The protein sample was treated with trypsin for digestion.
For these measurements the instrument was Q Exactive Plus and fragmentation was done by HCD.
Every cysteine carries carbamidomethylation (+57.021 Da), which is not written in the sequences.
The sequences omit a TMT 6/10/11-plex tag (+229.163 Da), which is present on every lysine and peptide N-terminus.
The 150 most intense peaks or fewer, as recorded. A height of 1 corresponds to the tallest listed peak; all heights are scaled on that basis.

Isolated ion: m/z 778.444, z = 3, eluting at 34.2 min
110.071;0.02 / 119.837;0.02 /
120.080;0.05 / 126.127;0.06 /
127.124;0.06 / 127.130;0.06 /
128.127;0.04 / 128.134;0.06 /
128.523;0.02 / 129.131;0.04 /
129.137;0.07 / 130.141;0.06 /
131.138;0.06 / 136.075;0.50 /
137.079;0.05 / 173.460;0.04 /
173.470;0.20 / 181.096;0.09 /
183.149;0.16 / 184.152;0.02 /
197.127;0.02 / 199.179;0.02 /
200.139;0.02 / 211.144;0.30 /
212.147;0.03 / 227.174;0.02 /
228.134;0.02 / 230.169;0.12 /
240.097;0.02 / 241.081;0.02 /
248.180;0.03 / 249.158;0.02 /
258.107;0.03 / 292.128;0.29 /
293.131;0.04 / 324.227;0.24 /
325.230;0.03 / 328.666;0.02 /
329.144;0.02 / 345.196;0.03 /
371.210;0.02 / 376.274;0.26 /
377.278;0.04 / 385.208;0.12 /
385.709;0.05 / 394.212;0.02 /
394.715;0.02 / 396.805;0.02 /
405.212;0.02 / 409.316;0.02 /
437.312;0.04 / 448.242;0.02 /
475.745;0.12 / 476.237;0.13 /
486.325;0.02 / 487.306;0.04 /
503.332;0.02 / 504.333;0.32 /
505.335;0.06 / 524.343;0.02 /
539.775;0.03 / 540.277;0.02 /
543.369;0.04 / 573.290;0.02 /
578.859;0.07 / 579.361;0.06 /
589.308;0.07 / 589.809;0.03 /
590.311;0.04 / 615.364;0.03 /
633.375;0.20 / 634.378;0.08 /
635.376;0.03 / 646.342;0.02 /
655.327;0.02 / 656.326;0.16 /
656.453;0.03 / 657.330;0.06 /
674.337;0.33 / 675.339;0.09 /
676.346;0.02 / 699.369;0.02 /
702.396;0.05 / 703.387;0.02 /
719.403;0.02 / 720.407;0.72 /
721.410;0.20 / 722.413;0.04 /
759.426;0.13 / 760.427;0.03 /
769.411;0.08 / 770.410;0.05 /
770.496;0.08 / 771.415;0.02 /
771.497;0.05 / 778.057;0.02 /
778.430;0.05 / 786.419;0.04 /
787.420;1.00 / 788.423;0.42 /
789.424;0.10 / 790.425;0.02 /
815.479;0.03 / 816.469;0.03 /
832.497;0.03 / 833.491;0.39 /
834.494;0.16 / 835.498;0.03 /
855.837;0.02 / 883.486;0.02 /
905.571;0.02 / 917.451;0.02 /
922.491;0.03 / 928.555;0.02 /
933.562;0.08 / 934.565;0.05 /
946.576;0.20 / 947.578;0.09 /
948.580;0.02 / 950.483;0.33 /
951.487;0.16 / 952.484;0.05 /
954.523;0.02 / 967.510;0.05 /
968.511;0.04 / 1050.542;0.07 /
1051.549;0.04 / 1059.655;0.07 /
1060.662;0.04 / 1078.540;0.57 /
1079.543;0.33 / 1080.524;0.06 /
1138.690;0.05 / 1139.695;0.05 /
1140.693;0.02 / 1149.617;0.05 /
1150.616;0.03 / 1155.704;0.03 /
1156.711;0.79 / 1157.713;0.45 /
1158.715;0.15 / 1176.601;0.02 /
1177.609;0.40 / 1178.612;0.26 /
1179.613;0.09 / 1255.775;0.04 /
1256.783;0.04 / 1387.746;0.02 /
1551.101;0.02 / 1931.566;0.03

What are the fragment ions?
126.127 -> reporter, 127.124 -> reporter, 127.130 -> reporter, 128.127 -> reporter, 128.134 -> reporter, 129.131 -> reporter, 129.137 -> reporter, 130.141 -> reporter, 131.138 -> reporter, 136.075 -> imm(Y), 137.079 -> imm(Y)+i, 183.149 -> int. PL-CO, 184.152 -> int. PL-CO+i, 197.127 -> int. VP, 199.179 -> int. LL-CO, 200.139 -> int. QV-CO, 211.144 -> int. PL, 212.147 -> int. PL+i, 227.174 -> int. LL, 228.134 -> int. QV, 230.169 -> intact tag, 240.097 -> int. EQ-H2O, 258.107 -> int. EQ, 292.128 -> int. YQ, 293.131 -> int. YQ+i, 324.227 -> int. PLL, 325.230 -> int. PLL+i, 345.196 -> b1, 376.274 -> y1, 377.278 -> y1+i, 405.212 -> int. IYQ, 437.312 -> int. PLLL, 448.242 -> a2, 476.237 -> b2, 486.325 -> y2-H2O, 487.306 -> y2-NH3, 504.333 -> y2, 505.335 -> y2+i, 524.343 -> int. PLLLS, 573.290 -> b3, 578.859 -> y8^2, 579.361 -> y8^2+i, 615.364 -> y3-H2O, 633.375 -> y3, 634.378 -> y3+i, 635.376 -> y3+2i, 646.342 -> a4, 656.326 -> b4-H2O, 657.330 -> b4-H2O+i, 674.337 -> b4, 675.339 -> b4+i, 676.346 -> b4+2i, 702.396 -> y4-H2O, 703.387 -> y4-NH3, 720.407 -> y4, 721.410 -> y4+i, 722.413 -> y4+2i, 759.426 -> a5, 760.427 -> a5+i, 769.411 -> b5-H2O, 770.410 -> b5-H2O+i, 771.415 -> b5-H2O+2i, 787.420 -> b5, 788.423 -> b5+i, 789.424 -> b5+2i, 790.425 -> b5+3i, 815.479 -> y5-H2O, 816.469 -> y5-NH3, 833.491 -> y5, 834.494 -> y5+i, 835.498 -> y5+2i, 922.491 -> a6, 946.576 -> y6, 947.578 -> y6+i, 948.580 -> y6+2i, 950.483 -> b6, 951.487 -> b6+i, 952.484 -> b6+2i, 1050.542 -> a7, 1051.549 -> a7+i, 1059.655 -> y7, 1060.662 -> y7+i, 1078.540 -> b7, 1079.543 -> b7+i, 1138.690 -> y8-H2O, 1139.695 -> y8-H2O+i, 1140.693 -> y8-H2O+2i, 1149.617 -> a8, 1150.616 -> a8+i, 1156.711 -> y8, 1157.713 -> y8+i, 1158.715 -> y8+2i, 1177.609 -> b8, 1178.612 -> b8+i, 1179.613 -> b8+2i, 1255.775 -> y9, 1256.783 -> y9+i, 1387.746 -> b10

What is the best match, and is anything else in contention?
DMPTIYQVPLLLSEQK, firm
Probable co-eluting peptide: TVLLNYFQQEA, 2+, precursor 777.92. Ions: 543.369 -> b3, 656.453 -> b4, 770.496 -> b5, 933.562 -> b6